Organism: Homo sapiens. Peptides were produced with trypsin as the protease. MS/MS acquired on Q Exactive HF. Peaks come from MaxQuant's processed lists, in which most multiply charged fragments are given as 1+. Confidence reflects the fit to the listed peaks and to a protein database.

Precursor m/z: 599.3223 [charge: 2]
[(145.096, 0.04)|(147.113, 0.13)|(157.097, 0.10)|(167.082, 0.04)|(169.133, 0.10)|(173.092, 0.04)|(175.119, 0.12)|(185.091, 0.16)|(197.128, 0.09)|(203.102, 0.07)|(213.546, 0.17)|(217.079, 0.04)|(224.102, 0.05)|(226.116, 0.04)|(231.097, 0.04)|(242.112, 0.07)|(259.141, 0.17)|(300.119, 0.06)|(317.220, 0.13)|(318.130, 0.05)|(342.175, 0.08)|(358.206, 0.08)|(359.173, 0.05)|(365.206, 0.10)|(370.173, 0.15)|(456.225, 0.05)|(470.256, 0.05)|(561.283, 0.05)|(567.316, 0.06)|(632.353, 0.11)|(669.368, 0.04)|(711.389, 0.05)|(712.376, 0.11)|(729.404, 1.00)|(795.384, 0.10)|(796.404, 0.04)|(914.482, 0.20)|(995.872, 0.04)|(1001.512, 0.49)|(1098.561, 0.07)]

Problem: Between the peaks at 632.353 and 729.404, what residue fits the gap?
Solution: The spacing comes out at 97.051. That corresponds to proline (P), residue mass 97.053.

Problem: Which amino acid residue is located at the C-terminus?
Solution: Arginine, R.

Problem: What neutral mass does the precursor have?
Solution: 1196.630 Da, i.e. (m/z − 1.00728) × 2.

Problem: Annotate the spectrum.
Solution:
175.119 y1 +R
632.353 y5
729.404 y6 +P
365.206 y6²⁺
914.482 y8 +GQ
1001.512 y9 +S
1098.561 y10 +P
197.128 b2 +VP
712.376 y6-NH3
169.133 a2
157.097 PS-CO internal
167.082 PS-H2O internal
185.091 PS internal
224.102 PSG-H2O internal
226.116 QP internal
242.112 PSG internal
359.173 PNF internal
370.173 PSGQ internal
456.225 PPNF internal

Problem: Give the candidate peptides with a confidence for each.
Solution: VPSGQPPNFVR
Estimated confidence: very strong, 99%